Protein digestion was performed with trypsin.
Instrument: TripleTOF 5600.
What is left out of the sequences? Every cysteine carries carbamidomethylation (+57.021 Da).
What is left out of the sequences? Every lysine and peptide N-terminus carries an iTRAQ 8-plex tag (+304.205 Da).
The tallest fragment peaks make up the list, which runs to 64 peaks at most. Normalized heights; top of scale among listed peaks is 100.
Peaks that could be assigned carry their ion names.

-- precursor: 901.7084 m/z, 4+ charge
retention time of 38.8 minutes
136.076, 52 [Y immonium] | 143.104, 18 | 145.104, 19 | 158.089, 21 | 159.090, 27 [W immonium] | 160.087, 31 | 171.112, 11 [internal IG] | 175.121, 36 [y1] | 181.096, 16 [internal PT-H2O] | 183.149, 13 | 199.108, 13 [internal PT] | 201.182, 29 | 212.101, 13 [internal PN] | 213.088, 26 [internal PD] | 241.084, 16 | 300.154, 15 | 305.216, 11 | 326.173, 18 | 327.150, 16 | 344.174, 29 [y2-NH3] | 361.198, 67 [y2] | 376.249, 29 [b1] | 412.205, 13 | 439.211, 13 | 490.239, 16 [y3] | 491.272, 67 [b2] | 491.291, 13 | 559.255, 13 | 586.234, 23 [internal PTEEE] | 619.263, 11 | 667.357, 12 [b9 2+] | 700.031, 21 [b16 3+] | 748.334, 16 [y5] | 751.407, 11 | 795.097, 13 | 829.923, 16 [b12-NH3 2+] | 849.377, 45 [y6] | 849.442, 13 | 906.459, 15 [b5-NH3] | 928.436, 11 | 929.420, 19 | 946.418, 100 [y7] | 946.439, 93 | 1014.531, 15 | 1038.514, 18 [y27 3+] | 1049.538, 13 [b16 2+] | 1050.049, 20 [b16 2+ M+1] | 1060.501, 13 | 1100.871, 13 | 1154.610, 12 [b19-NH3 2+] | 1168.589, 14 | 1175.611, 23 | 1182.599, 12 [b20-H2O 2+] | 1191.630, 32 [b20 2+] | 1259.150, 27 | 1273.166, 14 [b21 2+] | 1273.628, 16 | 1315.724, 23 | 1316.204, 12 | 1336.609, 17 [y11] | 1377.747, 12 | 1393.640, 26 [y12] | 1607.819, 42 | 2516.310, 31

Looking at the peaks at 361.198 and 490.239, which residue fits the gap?
The gap comes to 129.041. The residue that fits is glutamate (E), residue mass 129.043.

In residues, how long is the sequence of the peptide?
Residues: 29.

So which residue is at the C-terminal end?
Arginine (R)

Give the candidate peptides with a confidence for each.
ADFREPNAQVSRPIPDIGGGYIPTEEEWR [very high]

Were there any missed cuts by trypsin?
1 found, after R4.

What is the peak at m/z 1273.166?
That peak, m/z 1273.166, is b21 2+: the first 21 residues (ADFREPNAQVSRPIPDIGGGY), charge 2+.